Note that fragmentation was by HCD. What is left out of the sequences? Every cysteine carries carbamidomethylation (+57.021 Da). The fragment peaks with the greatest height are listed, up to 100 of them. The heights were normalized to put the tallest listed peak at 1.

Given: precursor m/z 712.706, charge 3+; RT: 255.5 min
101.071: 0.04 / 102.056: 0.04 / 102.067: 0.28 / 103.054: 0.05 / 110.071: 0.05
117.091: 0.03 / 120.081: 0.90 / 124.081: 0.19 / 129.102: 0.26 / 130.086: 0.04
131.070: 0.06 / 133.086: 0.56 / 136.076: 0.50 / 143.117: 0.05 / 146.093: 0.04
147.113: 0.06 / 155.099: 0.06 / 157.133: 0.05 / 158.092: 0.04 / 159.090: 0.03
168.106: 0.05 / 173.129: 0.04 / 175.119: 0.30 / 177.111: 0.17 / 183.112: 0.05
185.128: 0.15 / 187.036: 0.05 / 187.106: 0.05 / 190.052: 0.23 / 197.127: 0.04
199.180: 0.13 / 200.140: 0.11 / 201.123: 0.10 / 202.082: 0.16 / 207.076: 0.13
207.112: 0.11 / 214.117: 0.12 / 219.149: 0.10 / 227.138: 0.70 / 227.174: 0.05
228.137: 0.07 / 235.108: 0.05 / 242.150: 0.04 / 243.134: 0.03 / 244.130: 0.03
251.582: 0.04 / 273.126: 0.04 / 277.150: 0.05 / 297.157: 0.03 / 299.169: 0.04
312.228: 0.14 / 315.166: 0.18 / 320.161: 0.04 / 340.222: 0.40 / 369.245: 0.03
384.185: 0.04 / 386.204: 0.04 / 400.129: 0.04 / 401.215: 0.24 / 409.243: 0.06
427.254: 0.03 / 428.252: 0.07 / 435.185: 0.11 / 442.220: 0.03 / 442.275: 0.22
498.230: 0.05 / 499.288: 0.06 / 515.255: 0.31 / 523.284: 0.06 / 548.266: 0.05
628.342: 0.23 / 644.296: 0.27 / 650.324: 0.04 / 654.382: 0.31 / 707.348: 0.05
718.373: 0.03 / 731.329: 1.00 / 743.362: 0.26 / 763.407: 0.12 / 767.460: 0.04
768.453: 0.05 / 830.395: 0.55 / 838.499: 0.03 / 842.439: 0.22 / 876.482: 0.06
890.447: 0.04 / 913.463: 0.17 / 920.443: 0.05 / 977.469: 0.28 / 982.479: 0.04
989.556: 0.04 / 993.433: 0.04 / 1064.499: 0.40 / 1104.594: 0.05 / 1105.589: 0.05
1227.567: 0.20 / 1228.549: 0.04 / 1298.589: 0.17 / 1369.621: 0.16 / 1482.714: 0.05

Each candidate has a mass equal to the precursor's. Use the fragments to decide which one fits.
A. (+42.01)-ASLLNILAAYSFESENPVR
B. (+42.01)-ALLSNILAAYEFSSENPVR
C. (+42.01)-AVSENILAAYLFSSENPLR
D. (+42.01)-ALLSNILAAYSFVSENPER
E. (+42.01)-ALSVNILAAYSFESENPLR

Option D. b and y ions that find a matching peak: 12 for A, 12 for B, 2 for C, 18 for D and 3 for E.

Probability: 99%
Fragment ions: 731.33 = y6+, 120.08 = immonium F, 227.14 = b2+, 830.40 = y7+, 136.08 = immonium Y, 1064.50 = y9+, 340.22 = b3+, 515.26 = y4+, 654.38 = b6+, 175.12 = y1+, 977.47 = y8+, 644.30 = y5+, 401.22 = y3+, 1227.57 = y10+, 315.17 = int(LSN), 1298.59 = y11+, 1369.62 = y12+, 202.08 = int(SN), 185.13 = int(LA), 312.23 = a3+, 199.18 = int(LL-CO), 207.11 = int(AY-CO), 201.12 = int(LS), 428.25 = int(LLSN), 523.28 = b5-H2O+, 409.24 = b4-H2O+, 227.17 = int(LL), 498.23 = y4-NH3+, 183.11 = int(LS-H2O), 187.11 = int(VS), 235.11 = int(AY), 1482.71 = y13+, 157.13 = int(LA-CO), 173.13 = int(LS-CO), 384.19 = y3-NH3+, 767.46 = b7+, 102.06 = immonium E, 158.09 = y1-NH3+, 838.50 = b8+, 427.25 = b4+